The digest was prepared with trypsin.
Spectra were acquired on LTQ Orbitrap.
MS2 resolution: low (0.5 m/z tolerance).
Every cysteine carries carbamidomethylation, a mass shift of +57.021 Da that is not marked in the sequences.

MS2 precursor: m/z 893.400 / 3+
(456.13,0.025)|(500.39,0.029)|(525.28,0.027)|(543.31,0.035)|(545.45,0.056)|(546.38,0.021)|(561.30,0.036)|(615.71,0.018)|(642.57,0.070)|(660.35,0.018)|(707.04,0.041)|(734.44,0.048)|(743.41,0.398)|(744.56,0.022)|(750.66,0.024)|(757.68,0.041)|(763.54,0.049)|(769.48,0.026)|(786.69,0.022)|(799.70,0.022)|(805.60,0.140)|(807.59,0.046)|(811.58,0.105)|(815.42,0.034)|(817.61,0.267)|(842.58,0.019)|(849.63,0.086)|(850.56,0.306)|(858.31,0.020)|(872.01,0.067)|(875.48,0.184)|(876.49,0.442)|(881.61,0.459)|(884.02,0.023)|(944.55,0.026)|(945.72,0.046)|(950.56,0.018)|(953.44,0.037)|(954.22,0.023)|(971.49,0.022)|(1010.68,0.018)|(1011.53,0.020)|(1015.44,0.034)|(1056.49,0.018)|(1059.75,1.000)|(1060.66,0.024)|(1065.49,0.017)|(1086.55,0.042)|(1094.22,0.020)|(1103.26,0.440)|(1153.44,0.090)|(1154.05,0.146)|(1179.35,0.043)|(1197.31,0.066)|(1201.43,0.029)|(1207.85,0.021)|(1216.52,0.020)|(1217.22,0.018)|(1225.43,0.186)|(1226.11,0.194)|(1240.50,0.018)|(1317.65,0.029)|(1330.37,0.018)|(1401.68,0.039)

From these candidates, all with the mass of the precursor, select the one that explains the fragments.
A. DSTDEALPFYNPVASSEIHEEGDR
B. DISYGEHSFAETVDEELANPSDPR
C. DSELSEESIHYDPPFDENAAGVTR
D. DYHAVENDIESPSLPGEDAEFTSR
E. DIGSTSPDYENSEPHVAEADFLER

It is E, DIGSTSPDYENSEPHVAEADFLER.

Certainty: 0.99
Assigned peaks:
- 1059.75: y(18)^2
- 1103.26: y(19)^2
- 817.61: y(22)^3
- 1225.43: y(22)^2
- 811.58: y(22)-H2O^3
- 1153.44: y(20)^2
- 872.01: y(15)^2
- 1197.31: y(21)^2
- 807.59: y(14)^2
- 953.44: y(16)^2
- 561.30: b(6)
- 543.31: b(6)-H2O
- 815.42: b(15)^2
- 525.28: y(9)^2
- 456.13: b(5)-H2O
- 1065.49: b(10)